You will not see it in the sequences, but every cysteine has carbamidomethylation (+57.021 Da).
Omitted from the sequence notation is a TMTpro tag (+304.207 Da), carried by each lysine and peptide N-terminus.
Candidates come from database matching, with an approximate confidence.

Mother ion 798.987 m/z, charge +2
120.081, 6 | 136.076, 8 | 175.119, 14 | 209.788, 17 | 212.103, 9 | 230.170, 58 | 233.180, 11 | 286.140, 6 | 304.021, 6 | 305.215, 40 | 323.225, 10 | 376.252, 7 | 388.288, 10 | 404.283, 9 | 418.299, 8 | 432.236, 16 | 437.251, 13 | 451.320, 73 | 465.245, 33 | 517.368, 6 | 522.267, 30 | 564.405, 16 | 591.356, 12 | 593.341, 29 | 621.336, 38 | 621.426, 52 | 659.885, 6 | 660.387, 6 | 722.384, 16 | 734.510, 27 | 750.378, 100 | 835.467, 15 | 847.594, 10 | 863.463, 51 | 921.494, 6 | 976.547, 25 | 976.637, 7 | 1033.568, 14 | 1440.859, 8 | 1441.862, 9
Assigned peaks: 451.320 = y1 +K, 564.405 = y2 +L, 621.426 = y3 +G, 734.510 = y4 +I, 847.594 = y5 +I, 976.637 = y6 +E, 465.245 = b1 +C, 522.267 = b2 +G, 621.336 = b3 +V, 750.378 = b4 +E, 863.463 = b5 +I, 976.547 = b6 +I, 1033.568 = b7 +G, 437.251 = a1, 593.341 = a3, 722.384 = a4, 835.467 = a5, 286.140 = internal GVE, 305.215 = whole tag
Best match: CGVEIIGLK (confidence 99%)
Modified residues: only the fixed ones | Molecular formula: C59[13C]14H127N13[15N]4O19S | Intensity explained: 71% | Backbone bonds with an ion: 8 of 8 | Source protein: Long-chain-fatty-acid--CoA ligase 1 (Acsl1, P18163) | Location: 242-250 | Organism: Rattus norvegicus

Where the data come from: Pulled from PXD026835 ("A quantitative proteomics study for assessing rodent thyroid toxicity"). Taxon: Rattus norvegicus. Sample conditions: strain: Wistar (RjHan:WI), male; material: liver; fraction: 1. The digest was prepared with trypsin. Measured on Q Exactive HF (HCD).